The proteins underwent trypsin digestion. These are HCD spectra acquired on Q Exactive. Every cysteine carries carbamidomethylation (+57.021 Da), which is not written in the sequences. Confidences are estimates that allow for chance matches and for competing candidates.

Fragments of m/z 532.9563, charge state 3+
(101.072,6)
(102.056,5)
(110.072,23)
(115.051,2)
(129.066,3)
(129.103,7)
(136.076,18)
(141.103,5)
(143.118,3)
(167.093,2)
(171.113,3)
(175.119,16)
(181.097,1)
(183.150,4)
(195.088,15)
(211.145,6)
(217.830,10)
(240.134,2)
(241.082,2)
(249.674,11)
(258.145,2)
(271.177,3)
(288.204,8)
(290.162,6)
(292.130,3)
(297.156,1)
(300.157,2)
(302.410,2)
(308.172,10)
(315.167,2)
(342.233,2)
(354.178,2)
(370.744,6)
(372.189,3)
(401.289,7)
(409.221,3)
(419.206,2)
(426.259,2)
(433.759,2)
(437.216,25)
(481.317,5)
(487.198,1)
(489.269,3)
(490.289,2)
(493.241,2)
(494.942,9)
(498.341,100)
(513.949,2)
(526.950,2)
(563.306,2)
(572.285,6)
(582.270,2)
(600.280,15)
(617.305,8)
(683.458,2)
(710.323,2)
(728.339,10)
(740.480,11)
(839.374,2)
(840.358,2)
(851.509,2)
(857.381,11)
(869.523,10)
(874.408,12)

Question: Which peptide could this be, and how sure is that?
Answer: HGIEYQEK[+114.0429]PLLR 0.99

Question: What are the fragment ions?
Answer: immonium Q (101.072), immonium E (102.056), immonium H (110.072), immonium Y (136.076), internal GI-CO (143.118), a2 (167.093), internal GI (171.113), y1 (175.119), internal PL-CO (183.150), b2 (195.088), internal PL (211.145), y4++ (249.674), y2-NH3 (271.177), y2 (288.204), b3-H2O (290.162), internal YQ (292.130), internal GIE (300.157), b3 (308.172), internal EK[+114.0429]-H2O (354.178), y5++ (370.744), internal EK[+114.0429] (372.189), y3 (401.289), a4 (409.221), b4-H2O (419.206), y6-H2O++ (426.259), b4 (437.216), y4-NH3 (481.317), y7-H2O++ (490.289), y4 (498.341), p-H2O+++ (526.950), a5 (572.285), b5-H2O (582.270), b5 (600.280), b6-H2O (710.323), b6 (728.339), y5 (740.480), b7-H2O (839.374), b7-NH3 (840.358), y6-H2O (851.509), b7 (857.381), y6 (869.523)

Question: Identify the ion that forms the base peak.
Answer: The ion y4 accounts for m/z 498.341: the last 4 residues (PLLR), charge 1+.

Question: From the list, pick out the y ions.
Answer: y1, y2, y3, y4, y5 and y6.

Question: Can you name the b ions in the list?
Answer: b2, b3, b4, b5, b6 and b7.

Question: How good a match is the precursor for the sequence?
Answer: m/z calculated: 532.9546. Resulting error: +3.2 ppm.